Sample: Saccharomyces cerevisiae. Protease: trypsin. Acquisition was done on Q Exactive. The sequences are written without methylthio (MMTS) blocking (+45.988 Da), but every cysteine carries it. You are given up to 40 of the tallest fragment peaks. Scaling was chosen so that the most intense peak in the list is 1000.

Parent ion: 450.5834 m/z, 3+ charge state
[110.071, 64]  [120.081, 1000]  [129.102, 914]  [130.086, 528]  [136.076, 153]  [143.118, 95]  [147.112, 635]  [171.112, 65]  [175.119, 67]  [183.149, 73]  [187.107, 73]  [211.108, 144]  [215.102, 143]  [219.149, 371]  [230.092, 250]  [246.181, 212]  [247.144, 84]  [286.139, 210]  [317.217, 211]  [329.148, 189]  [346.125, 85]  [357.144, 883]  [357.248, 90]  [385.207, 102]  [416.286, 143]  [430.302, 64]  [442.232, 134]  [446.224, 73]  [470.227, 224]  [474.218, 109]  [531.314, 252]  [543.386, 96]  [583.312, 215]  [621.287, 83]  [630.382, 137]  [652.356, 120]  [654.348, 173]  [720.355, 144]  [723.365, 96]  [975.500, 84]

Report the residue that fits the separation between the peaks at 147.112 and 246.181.
The difference is 99.069, which corresponds to valine (V), residue mass 99.068.

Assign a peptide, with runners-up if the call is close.
FVKPCVVDVAVK
Certainty: 99%

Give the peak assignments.
120.081 -> imm(F), 129.102 -> y1-H2O, 147.112 -> y1, 130.086 -> y1-NH3, 219.149 -> a2, 531.314 -> y5, 246.181 -> y2, 317.217 -> y3, 286.139 -> internal DVA, 720.355 -> b6, 416.286 -> y4, 215.102 -> internal VD, 630.382 -> y6, 474.218 -> internal VKPC, 385.207 -> internal VDVA, 143.118 -> internal VA-CO, 346.125 -> internal PCV, 975.500 -> y9, 247.144 -> b2, 621.287 -> b5, 187.107 -> internal VD-CO, 171.112 -> internal VA

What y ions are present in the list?
y1, y2, y3, y4, y5, y6 and y9.

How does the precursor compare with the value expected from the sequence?
Error in ppm: +2.7 (calculated m/z 450.5822).

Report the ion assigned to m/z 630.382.
The peak at m/z 630.382 is assigned to y6, which represents the last 6 residues (VDVAVK), charge 1+.